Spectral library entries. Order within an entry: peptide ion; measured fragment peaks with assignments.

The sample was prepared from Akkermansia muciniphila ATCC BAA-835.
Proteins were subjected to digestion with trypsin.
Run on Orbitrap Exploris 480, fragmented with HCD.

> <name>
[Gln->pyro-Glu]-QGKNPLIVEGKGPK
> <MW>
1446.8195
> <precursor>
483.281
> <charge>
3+
102.0550 / 7 (Imm-E); 104.0527 / 9; 110.0714 / 3; 120.0810 / 4; 129.1020 / 31 (y1-18)
136.0759 / 4; 147.1132 / 4 (y1); 175.1187 / 8; 183.1490 / 5; 185.1651 / 4 (internal IV-28)
186.1226 / 6 (internal GK); 197.1039 / 7; 201.1228 / 4 (internal VE-28); 213.1596 / 4 (internal IV); 214.1299 / 6
215.1396 / 3; 229.1188 / 4 (internal VE); 244.1642 / 4 (y2); 271.1771 / 4; 297.1727 / 24
299.1703 / 5 (y6-18^2); 301.1871 / 20 (y3); 311.1711 / 4 (b6^2); 357.7106 / 12 (y7^2); 375.1995 / 4
393.1871 / 6 (b4-18); 411.1982 / 38 (b4); 414.2485 / 5 (y8^2); 429.2830 / 5 (y4); 471.2549 / 4
474.2703 / 3; 474.7717 / 4; 479.2639 / 3; 486.3026 / 34 (y5); 491.2242 / 35 (b5-17)
508.2511 / 38 (b5); 519.3205 / 3 (y10^2); 522.2704 / 7; 524.2831 / 5; 537.2750 / 5
541.3456 / 4; 586.3304 / 6; 593.3395 / 11 (a6); 594.2800 / 5; 597.3365 / 12 (y6-18)
604.3079 / 25 (b6-17); 615.3455 / 64 (y6); 621.3349 / 75 (b6); 637.2886 / 4; 696.4113 / 4
704.3620 / 4; 706.4302 / 5; 714.4138 / 100 (y7); 717.3911 / 7 (b7-17); 722.3494 / 5
723.3746 / 19; 734.4219 / 35 (b7); 751.4886 / 13; 809.4885 / 3 (y8-18); 827.4986 / 54 (y8)
833.4936 / 4 (b8); 835.3558 / 6; 836.4633 / 5; 863.3527 / 12
Confidence: 99%